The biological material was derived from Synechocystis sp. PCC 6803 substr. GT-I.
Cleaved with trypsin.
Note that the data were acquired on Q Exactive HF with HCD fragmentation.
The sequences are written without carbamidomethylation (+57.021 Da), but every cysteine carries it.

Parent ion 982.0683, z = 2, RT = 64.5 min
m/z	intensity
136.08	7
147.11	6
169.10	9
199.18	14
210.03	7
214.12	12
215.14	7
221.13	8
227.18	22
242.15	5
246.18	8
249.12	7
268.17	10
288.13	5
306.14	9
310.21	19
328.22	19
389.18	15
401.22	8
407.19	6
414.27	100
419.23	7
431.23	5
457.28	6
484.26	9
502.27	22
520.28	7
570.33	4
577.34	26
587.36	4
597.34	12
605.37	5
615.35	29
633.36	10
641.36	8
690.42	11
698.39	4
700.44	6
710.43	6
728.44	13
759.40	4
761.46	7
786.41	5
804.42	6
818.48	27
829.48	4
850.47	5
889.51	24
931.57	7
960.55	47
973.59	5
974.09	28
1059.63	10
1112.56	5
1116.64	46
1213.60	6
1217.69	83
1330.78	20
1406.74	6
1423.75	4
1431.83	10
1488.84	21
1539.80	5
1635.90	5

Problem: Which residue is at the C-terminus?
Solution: Residue: lysine (K).

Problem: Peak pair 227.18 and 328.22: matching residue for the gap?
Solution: The gap comes to 101.04. The residue that fits is threonine (T), residue mass 101.05.

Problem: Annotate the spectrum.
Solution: y1 +K (147.11); y2 +V (246.18); y4 +PA (414.27); y5 +Y (577.34); y6 +L (690.42); y7 +A (761.46); y8 +G (818.48); y9 +A (889.51); y10 +A (960.55); y11 +V (1059.63); y12 +G (1116.64); y13 +T (1217.69); y14 +I (1330.78); y15 +T (1431.83); y16 +G (1488.84); y17 +F (1635.90); b2 +LL (227.18); b3 +T (328.22); b6 +FGT (633.36); b3-H2O (310.21); b4-H2O (457.28); b6-H2O (615.35); b7-H2O (728.44); b8-H2O (829.48); a2 (199.18); a6 (605.37); internal-PA (169.10); internal-LT (215.14); internal-TF-CO (221.13); internal-VAA (242.15); internal-TF (249.12); internal-PAV (268.17); internal-TFG-H2O (288.13); internal-TFG (306.14); internal-TFGT (407.19); internal-LTFG (419.23); internal-YPAV (431.23); immonium Y (136.08)

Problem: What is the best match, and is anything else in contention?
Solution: LLTFGTITGVAAGALYPAVK
Assignment confidence: 0.99
Other possibilities: none in contention

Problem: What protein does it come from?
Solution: Cytochrome b6-f complex iron-sulfur subunit 2 (petC2, P26290), residues 21 to 40.

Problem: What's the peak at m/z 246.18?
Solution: The ion at m/z 246.18 is y2, corresponding to the last 2 residues (VK), charge 1+.